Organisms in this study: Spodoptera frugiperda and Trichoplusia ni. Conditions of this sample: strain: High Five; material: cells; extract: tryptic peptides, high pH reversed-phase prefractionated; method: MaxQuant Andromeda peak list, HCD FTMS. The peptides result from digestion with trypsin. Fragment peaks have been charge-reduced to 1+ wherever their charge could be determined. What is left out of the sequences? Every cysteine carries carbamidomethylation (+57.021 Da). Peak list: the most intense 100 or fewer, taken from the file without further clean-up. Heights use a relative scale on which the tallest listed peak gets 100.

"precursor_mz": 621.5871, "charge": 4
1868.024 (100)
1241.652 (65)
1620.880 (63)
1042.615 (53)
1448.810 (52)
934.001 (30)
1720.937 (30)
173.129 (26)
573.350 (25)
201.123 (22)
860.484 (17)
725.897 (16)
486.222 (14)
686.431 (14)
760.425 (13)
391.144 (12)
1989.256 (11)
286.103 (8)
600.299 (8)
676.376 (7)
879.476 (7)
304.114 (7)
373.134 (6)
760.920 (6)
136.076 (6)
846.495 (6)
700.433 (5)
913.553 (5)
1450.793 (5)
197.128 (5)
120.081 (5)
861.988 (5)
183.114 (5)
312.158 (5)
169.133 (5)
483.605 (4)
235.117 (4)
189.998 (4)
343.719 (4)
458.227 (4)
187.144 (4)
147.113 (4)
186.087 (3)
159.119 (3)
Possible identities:
  ISSDTIFVTAPHEATGGIIGVNRK 90%
Theoretical neutral mass: 2482.3180 Da | Precursor mass error: +0.5 ppm | Precursor neutral mass: 2482.319 Da | Order not fixed by the main ion series: I1-S2, S3-I6, H12-T15, G16-I18, G20-R23
Fragment annotation: y1 (147.113), y5 (573.350), y6 (686.431), y6++ (343.719), y9 (913.553), y13++ (676.376), y14 (1448.810), y14+++ (483.605), y15++ (760.425), y16 (1620.880), y17++ (860.484), y18++ (934.001), b2 (201.123), b2-H2O (183.114), b5-H2O (486.222), a2 (173.129), SDT-H2O internal (286.103), SDT internal (304.114), SSDT internal (391.144), immonium F (120.081)